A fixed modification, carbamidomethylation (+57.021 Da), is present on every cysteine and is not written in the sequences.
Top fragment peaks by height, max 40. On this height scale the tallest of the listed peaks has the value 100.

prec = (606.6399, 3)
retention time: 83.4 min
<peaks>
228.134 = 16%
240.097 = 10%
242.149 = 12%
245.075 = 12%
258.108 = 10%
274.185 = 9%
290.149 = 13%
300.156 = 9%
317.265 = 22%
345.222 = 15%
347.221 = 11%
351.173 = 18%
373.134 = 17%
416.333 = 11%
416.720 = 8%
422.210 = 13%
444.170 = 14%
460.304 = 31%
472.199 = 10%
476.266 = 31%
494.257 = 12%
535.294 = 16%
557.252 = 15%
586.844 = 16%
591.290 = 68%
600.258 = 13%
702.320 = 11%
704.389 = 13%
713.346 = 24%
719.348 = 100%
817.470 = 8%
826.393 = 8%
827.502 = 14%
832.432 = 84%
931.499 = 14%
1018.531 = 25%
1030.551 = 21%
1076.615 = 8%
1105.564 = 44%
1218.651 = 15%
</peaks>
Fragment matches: y2 +VR 274.185, y3 +A 345.222, y4 +M 476.266, y5 +D 591.290, y6 +Q 719.348, y7 +I 832.432, y7^2 416.720, y8 +V 931.499, y9 +S 1018.531, y10 +S 1105.564, y11 +L 1218.651, b2 +[Carbamyl]-LA 228.134, b4 +DE 472.199, b5 +Q 600.258, b6 +L 713.346, y6-NH3 702.320, y6-H2O^2 351.173, int. EQ-H2O 240.097, int. QL 242.149, int. DE 245.075, int. EQ 258.108, int. DEQ 373.134, int. ADEQ 444.170
Proposed peptides:
* [Carbamyl]-LADEQLSSVIQDMAVR	0.99
Calculated mass: 1816.8989 Da; Protein match: sn-1-specific diacylglycerol lipase ABHD11 (ABHD11, Q8NFV4); Protein positions: 192-207; Organism: Homo sapiens; Precursor neutral mass: 1816.898 Da

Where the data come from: The sample material stems from Homo sapiens. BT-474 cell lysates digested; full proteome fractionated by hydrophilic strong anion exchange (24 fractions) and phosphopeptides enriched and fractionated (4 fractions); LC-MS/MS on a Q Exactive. Experimental condition: strain: BT-474; material: cultured breast cancer cells; extract: full proteome, hydrophilic strong anion exchange fractionation; fraction: 12. Peptides were generated by digestion with trypsin. How were the ions fragmented? By HCD.